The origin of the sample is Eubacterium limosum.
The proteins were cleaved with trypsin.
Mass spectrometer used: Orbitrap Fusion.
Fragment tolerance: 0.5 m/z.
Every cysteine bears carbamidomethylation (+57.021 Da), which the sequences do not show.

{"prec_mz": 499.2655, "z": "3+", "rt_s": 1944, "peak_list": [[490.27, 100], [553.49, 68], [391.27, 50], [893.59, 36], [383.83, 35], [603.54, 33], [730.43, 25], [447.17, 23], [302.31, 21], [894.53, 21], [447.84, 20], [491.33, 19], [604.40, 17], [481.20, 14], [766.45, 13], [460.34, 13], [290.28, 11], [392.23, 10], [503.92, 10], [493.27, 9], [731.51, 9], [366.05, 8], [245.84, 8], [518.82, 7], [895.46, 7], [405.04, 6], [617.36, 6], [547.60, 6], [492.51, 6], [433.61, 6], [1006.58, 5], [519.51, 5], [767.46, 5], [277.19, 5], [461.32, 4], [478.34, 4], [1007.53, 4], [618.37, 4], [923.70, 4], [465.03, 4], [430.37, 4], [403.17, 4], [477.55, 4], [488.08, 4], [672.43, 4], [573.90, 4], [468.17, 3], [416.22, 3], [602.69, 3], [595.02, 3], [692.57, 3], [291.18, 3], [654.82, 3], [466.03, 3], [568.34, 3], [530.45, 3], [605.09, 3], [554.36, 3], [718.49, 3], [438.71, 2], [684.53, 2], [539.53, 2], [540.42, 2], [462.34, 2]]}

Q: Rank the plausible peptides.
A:
* KEDMLLYIVTDR, confident, 99%

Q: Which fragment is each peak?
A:
ion	m/z
y2	290.28
y3	391.27
y4	490.27
y5	603.54
y5(2+)	302.31
y6	766.45
y6(2+)	383.83
y11(2+)	684.53
b5	617.36
b6	730.43
b6(2+)	366.05
b7	893.59
b7(2+)	447.17
b8	1006.58
b8(2+)	503.92
b9(2+)	553.49
precursor-18(3+)	493.27
y3 M+1	392.23
y4 M+1	491.33
b6 M+1	731.51
y6 M+1	767.46
b7 M+1	894.53
b8 M+1	1007.53

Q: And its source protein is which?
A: Thiamine-phosphate synthase (thiE, A0ABT5UP36), residues 7 to 18.

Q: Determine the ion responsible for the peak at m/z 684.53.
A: The annotation at m/z 684.53 is y11(2+), which stands for the last 11 residues (EDMLLYIVTDR), charge 2+.

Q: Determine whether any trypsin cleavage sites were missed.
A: It contains 1, located after K1.